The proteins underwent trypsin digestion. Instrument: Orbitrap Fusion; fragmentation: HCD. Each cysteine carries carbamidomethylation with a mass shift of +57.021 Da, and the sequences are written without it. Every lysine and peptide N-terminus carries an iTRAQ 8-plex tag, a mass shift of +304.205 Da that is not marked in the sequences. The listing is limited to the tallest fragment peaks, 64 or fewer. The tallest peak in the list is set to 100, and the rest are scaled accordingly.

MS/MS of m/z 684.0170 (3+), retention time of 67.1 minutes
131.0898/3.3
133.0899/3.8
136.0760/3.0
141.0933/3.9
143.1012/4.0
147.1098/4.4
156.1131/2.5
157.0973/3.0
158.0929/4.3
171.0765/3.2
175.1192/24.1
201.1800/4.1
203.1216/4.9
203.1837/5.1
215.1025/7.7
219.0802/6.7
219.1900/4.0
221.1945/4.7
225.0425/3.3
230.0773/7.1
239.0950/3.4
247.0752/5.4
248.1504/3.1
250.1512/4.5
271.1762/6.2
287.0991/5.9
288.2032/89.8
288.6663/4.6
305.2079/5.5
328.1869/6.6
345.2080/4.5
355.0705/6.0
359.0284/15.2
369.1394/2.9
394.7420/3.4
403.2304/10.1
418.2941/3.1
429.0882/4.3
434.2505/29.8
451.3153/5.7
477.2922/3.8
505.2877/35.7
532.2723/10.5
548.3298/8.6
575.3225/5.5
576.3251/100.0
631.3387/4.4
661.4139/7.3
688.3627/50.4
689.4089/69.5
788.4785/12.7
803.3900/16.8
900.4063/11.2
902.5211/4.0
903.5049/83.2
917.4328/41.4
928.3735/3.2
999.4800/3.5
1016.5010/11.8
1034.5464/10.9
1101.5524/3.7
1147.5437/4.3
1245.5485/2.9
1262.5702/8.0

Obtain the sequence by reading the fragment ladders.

For the precursor at m/z 684.0170 in charge state 3+, the neutral mass is 2049.029 Da.

Starting from water plus a proton (19.018), the y series reads from the C-terminus:
y1 175.1192: +156.1014 = R
y2 288.2032: +113.0840 = L/I
y3 403.2304: +115.0272 = D
y4 532.2723: +129.0419 = E
y5 631.3387: +99.0664 = V
y6 688.3627: +57.0240 = G
y7 803.3900: +115.0273 = D
y8 917.4328: +114.0428 = N
y9 1016.5010: +99.0682 = V
y10 1147.5437: +131.0427 = M
y11 1262.5702: +115.0265 = D
End of the y ladder to MH+: 787.47 = a gap of unknown composition

b series, read from the N-terminus, beginning at a proton (1.007):
b1 434.2505: +433.2432 = E with the terminal +304.21
b2 505.2877: +71.0372 = A
b3 576.3251: +71.0374 = A
b4 689.4089: +113.0838 = L/I
b5 788.4785: +99.0696 = V
b6 903.5049: +115.0264 = D
b7 1034.5464: +131.0415 = M

It matches EAALVDMVNDGVEDLR, which is 2049.036 Da by calculation. Note that the steps do not separate L from I.

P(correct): 99%
Fragment assignments: b3 576.3251, y2 288.2032, b6 903.5049, b4 689.4089, y6 688.3627, y8 917.4328, b2 505.2877, b1 434.2505, y1 175.1192, y7 803.3900, b5 788.4785, y9 1016.5010, y8-17 900.4063, b7 1034.5464, y4 532.2723, y3 403.2304, a3 548.3298, y11 1262.5702, VD internal 215.1025, a4 661.4139, ND internal 230.0773, DM-28 internal 219.0802, LVD internal 328.1869, y2-17 271.1762, NDG internal 287.0991, DM internal 247.0752, y5 631.3387, y10 1147.5437, y1-17 158.0929, a2 477.2922, y9-17 999.4800, GV internal 157.0973, y11-17 1245.5485